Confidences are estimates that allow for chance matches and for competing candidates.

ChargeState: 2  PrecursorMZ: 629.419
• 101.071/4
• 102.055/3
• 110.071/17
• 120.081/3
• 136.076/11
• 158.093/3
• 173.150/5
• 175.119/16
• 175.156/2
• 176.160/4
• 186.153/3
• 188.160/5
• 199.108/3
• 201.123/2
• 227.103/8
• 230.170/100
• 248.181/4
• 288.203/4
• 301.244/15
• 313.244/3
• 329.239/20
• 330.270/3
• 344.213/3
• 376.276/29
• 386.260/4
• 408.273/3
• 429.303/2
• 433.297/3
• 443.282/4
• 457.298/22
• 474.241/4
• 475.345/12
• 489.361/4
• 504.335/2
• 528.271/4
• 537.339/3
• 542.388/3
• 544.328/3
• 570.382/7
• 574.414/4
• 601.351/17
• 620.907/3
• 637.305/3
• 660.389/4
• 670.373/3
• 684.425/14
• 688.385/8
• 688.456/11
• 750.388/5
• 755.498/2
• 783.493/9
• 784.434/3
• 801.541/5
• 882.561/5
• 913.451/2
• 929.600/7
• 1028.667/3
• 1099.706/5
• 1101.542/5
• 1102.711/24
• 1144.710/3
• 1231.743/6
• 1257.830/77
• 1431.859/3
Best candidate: (tmt)-VQINVVK(tmt)
How sure: 99%
Cleavages seen: 6 of 6 | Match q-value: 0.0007 | From protein: Nesprin-2 (SYNE2, Q8WXH0) | Position in protein: 823-829 | Stretches of unproven order: none
Peak annotations:
230.170,whole tag
1257.830,prec
376.276,y1
457.298,b2
329.239,b1
301.244,a1
684.425,b4
475.345,y2
688.456,y4
783.493,b5
570.382,b3
929.600,y6
801.541,y5
882.561,b6
101.071,immonium Q
574.414,y3
620.907,prec-17(2+)
542.388,a3
429.303,a2
755.498,a5

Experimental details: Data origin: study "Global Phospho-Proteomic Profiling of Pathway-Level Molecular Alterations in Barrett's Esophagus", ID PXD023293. The sample originates from Homo sapiens. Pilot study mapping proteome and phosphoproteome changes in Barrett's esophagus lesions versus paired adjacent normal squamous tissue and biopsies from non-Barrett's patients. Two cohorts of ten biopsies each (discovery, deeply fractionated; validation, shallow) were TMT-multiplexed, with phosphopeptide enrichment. Proteins were digested with trypsin. Source instrument: Q Exactive HF-X. The software merged each recognised isotope cluster into one peak at charge 1.